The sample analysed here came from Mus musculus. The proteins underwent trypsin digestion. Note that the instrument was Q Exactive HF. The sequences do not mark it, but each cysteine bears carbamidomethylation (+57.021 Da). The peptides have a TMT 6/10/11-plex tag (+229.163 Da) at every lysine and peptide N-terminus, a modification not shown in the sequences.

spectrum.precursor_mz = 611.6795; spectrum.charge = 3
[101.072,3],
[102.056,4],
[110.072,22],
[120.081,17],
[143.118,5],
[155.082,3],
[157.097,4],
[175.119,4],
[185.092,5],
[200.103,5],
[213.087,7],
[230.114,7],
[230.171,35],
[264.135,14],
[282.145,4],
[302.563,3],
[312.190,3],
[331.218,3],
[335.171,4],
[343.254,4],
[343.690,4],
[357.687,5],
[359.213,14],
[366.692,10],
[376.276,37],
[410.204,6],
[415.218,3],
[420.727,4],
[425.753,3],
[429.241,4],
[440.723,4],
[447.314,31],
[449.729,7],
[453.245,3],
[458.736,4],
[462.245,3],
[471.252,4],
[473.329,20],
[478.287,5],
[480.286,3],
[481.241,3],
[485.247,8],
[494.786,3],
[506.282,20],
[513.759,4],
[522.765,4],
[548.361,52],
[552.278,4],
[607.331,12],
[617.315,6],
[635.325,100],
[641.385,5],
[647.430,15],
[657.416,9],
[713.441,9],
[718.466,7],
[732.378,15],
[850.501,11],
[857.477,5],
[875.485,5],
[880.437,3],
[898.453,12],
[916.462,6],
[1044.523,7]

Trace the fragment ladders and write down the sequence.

The precursor ion at m/z 611.6795 carries charge 3+, so its neutral mass is 1832.017 Da.

y series read C-terminus first; origin at water plus a proton (19.018):
y1 376.276: +357.258 = K(+229.16)
y2 447.314: +71.038 = A
y3 548.361: +101.047 = T
y4 647.430: +99.069 = V
y5 718.466: +71.036 = A
Subtract the last y ion from the whole peptide (MH+): 1114.56 = a gap, left open

Beginning at a proton (1.007), read the b ions from the N-terminus:
b1 359.213: +358.206 = E with the terminal +229.16
b2 506.282: +147.069 = F
b3 635.325: +129.043 = E
b4 732.378: +97.053 = P
b6 916.462: +184.084 = possibly P + S (order not shown)
b? 1044.523: +128.061 = possibly Q, or A + G (order not shown)

Between the cleavages of b 1044.523 and y 718.466, by the precursor mass: 71.04 = A

From these steps alone: EFEP<gap 184.084><gap 128.061>AAVTAK.

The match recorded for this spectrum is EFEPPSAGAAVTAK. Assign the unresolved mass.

184.084 Da is PS, whose residues add up to 184.085.
128.061 Da is AG, whose residues add up to 128.059.
Whole peptide: calculated 1832.009 Da, measured 1832.017.

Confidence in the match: 0.99
Labelled peaks:
* 102.056 = imm E
* 120.081 = imm F
* 157.097 = int PS-CO
* 185.092 = int PS
* 200.103 = int AGA
* 230.171 = tag ion
* 264.135 = int PPS-H2O
* 282.145 = int PPS
* 331.218 = a(1)
* 359.213 = b(1)
* 376.276 = y(1)
* 410.204 = int PPSAG
* 447.314 = y(2)
* 478.287 = a(2)
* 481.241 = int PPSAGA
* 506.282 = b(2)
* 548.361 = y(3)
* 607.331 = a(3)
* 617.315 = b(3)-H2O
* 635.325 = b(3)
* 647.430 = y(4)
* 718.466 = y(5)
* 732.378 = b(4)
* 898.453 = b(6)-H2O
* 916.462 = b(6)
* 1044.523 = b(8)